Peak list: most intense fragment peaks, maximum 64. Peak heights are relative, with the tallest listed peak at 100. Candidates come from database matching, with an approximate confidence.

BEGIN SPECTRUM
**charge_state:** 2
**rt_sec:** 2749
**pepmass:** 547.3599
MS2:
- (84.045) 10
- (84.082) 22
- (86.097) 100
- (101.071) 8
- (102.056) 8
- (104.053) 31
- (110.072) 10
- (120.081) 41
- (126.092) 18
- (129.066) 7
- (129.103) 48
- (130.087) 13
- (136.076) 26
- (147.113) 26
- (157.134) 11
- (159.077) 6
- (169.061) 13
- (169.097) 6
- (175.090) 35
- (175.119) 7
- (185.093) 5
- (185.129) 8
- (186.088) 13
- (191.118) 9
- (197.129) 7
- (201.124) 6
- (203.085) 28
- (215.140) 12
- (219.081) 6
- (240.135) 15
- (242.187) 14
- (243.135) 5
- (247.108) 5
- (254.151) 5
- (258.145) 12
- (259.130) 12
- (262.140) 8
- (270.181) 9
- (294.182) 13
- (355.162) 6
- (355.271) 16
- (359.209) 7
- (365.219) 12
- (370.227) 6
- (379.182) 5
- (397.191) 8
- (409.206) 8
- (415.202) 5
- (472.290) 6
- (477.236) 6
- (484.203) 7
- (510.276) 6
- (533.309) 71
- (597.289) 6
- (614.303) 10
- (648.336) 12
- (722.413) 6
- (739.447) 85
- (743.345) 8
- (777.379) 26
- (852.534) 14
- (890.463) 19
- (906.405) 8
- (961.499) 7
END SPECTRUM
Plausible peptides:
- LKIPAVPSIR (fairly high, 90%)
Mods: none; Formula: C51H92N14O12; Explained intensity: 28%; Bond coverage: 4 of 9; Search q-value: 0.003
Assignments:
84.082,immonium K-NH3
86.097,immonium L/I
175.119,y1
242.187,b2
355.271,b3
365.219,int(PAVP)
370.227,y7^2+
472.290,y4
739.447,y7
852.534,y8

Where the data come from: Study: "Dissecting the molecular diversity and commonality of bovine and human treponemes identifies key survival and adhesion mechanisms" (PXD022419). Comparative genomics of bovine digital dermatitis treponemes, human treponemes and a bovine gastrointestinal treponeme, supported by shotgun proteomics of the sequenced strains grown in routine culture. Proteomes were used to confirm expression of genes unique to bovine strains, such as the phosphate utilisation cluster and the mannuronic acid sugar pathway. The sample: organism: Treponema phagedenis; material: cell pellet. Proteins were cut into peptides with trypsin. The instrument in this experiment was Q Exactive.